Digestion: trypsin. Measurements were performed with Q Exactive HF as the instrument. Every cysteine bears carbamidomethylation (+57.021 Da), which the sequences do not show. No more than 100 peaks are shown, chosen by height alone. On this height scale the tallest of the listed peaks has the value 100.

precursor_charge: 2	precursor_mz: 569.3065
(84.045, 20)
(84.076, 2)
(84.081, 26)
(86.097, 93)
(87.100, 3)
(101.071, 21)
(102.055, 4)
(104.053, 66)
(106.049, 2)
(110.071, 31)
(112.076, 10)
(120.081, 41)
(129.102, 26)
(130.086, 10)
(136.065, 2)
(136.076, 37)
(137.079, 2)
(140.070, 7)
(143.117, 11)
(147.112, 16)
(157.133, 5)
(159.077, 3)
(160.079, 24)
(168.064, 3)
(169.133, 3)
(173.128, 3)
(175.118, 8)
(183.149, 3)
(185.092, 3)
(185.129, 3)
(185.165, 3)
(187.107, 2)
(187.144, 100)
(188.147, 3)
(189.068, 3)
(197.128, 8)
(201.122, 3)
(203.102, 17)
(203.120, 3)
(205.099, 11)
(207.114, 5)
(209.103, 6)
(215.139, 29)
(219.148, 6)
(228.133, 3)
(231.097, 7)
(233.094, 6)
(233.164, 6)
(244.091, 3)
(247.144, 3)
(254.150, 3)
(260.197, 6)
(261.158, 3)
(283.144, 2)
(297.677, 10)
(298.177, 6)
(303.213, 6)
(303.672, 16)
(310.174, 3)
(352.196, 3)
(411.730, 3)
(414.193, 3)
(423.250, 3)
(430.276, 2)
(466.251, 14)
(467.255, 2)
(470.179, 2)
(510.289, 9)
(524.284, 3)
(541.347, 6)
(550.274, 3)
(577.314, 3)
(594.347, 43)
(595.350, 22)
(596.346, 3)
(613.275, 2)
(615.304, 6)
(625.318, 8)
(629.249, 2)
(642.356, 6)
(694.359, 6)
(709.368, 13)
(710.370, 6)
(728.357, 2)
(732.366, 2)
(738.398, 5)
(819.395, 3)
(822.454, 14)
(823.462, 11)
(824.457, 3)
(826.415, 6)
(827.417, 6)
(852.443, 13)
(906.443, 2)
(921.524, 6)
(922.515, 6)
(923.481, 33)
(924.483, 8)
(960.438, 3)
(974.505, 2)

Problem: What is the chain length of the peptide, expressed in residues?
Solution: It contains 10 residues.

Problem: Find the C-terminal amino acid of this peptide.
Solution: Lysine, written K.

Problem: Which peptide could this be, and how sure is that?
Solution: TLANLDSYIK 90%

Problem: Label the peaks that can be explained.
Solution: y1+ 147.11 | y2+ 260.20 | y4+ 510.29 | y5+ 625.32 | y6+ 738.40 | y7+ 852.44 | y8+ 923.48 | b2+ 215.14 | y1-H2O+ 129.10 | y1-NH3+ 130.09 | b2-H2O+ 197.13 | a2+ 187.14 | imm(K-NH3) 84.08 | imm(L/I) 86.10 | imm(Y) 136.08 | imm(L/I) isotope 87.10 | imm(Y) isotope 137.08 | a2+ isotope 188.15 | y8+ isotope 924.48